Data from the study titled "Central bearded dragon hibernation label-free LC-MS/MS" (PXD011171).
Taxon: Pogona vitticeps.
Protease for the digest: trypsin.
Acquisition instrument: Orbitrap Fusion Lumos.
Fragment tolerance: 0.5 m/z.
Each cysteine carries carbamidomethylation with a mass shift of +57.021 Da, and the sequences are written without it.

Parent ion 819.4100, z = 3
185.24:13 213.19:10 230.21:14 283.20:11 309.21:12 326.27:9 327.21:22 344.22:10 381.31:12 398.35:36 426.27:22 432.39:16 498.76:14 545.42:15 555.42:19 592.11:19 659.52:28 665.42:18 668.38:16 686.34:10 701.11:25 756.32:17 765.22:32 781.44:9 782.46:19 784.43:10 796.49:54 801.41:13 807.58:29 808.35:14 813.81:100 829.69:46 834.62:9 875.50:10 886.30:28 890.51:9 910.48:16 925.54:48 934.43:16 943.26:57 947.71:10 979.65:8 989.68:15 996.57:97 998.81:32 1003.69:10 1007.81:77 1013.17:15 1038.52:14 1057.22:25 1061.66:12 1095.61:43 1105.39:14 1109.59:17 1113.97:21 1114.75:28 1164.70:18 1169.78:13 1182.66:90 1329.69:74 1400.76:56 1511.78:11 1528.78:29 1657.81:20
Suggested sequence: QTNVENLEQAFSVAEHNLGVTR, probability 0.99
Elemental formula: C104H166N32O37 | Theoretical neutral mass: 2455.2092 Da | Precursor mass error: -0.4 ppm | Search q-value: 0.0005 | Protein match: Plectin isoform X1 (PLEC, A0A6J0ULI9) | Location: 361-382 | Protein's organism: Pogona vitticeps | Neutral mass: 2455.208 Da
Peaks accounted for: {"b_2": 230.21, "b_3-H2O": 326.27, "b_3-NH3": 327.21, "b_3": 344.22, "b_4-NH3": 426.27, "y_4": 432.39, "y_9^2": 498.76, "y_5": 545.42, "y_11^2": 592.11, "y_6": 659.52, "y_12^2": 665.42, "b_6-H2O": 668.38, "b_6": 686.34, "y_13^2": 701.11, "y_14^2": 765.22, "b_7-H2O": 781.44, "b_7-NH3": 782.46, "y_7": 796.49, "p-H2O^3": 813.81, "y_15^2": 829.69, "y_16^2": 886.30, "b_16-H2O^2": 890.51, "b_8-H2O": 910.48, "y_8": 925.54, "y_17^2": 943.26, "b_17-H2O^2": 947.71, "y_9": 996.57, "y_18^2": 1007.81, "b_18^2": 1013.17, "b_9-H2O": 1038.52, "y_19^2": 1057.22, "y_10": 1095.61, "b_10-H2O": 1109.59, "y_20^2": 1113.97, "y_21^2": 1164.70, "y_11": 1182.66, "y_12": 1329.69, "y_13": 1400.76, "y_14-NH3": 1511.78, "y_14": 1528.78, "y_15": 1657.81}